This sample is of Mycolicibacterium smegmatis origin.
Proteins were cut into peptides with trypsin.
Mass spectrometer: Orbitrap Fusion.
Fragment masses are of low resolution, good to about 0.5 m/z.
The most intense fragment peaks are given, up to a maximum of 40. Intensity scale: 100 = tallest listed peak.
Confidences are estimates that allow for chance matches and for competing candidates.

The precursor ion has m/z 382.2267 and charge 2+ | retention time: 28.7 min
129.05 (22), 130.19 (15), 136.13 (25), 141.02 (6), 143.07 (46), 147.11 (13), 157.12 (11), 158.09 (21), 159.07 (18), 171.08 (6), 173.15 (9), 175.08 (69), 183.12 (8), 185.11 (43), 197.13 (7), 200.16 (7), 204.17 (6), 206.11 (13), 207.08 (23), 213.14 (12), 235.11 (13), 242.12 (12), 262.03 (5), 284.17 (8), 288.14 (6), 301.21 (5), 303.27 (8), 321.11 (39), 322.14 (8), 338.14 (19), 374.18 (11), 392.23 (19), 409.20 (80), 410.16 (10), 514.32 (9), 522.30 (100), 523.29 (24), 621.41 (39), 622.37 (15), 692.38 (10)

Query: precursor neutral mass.
762.439 Da, i.e. (m/z − 1.00728) × 2.

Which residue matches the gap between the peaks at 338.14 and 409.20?
Observed 71.06, residue mass 71.04, matched to alanine (A).

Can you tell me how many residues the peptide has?
Residue count: 7.

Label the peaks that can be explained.
136.13 → Y immonium
143.07 → b2
157.12 → y1-H2O
158.09 → y1-NH3
175.08 → y1
242.12 → b3
321.11 → y2-NH3
338.14 → y2
409.20 → y3
410.16 → y3 isotope
522.30 → y4
523.29 → y4 isotope
621.41 → y5
622.37 → y5 isotope
692.38 → y6

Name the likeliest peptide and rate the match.
AAVIAYR, confident

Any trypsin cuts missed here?
No site was missed.

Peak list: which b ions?
b2 and b3.

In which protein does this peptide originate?
3-hydroxybutyryl-CoA dehydrogenase (MSMEG_6791, A0R761), residues 293 to 299.